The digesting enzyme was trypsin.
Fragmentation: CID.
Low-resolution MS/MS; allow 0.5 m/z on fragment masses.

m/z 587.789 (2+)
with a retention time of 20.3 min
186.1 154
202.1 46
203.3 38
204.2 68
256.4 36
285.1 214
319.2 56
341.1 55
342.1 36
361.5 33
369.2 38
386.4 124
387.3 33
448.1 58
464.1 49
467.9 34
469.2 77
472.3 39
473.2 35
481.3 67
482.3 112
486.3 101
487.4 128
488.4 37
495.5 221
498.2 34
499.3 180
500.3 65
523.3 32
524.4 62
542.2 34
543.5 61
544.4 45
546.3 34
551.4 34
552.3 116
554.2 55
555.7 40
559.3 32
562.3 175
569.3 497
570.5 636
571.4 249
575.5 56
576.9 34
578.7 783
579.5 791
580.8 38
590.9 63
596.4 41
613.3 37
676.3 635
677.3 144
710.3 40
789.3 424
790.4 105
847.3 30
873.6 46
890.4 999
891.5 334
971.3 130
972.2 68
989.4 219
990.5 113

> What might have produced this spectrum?
1) ANVTLNNEDGK (confident, 99%)

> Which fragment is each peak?
204.2 is y2 +GK, 319.2 is y3 +D, 448.1 is y4 +E, 562.3 is y5 +N, 676.3 is y6 +N, 789.3 is y7 +L, 890.4 is y8 +T, 989.4 is y9 +V, 495.5 is y9^2, 552.3 is y10^2 +N, 186.1 is b2 +AN, 285.1 is b3 +V, 499.3 is b5 +TL, 613.3 is b6 +N, 971.3 is b9 +NED, 486.3 is y9-H2O^2, 369.2 is b4-NH3, 481.3 is b5-H2O, 482.3 is b5-NH3, 596.4 is b6-NH3, 710.3 is b7-NH3, 386.4 is b4 or y7-H2O^2, 578.7 is parent-H2O^2, 500.3 is b5 13C, 677.3 is y6 13C, 790.4 is y7 13C, 891.5 is y8 13C, 972.2 is b9 13C, 990.5 is y9 13C

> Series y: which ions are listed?
y2, y3, y4, y5, y6, y7, y8, y9 and y10.

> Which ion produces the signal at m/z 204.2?
At m/z 204.2: y2, corresponding to the last 2 residues (GK), charge 1+.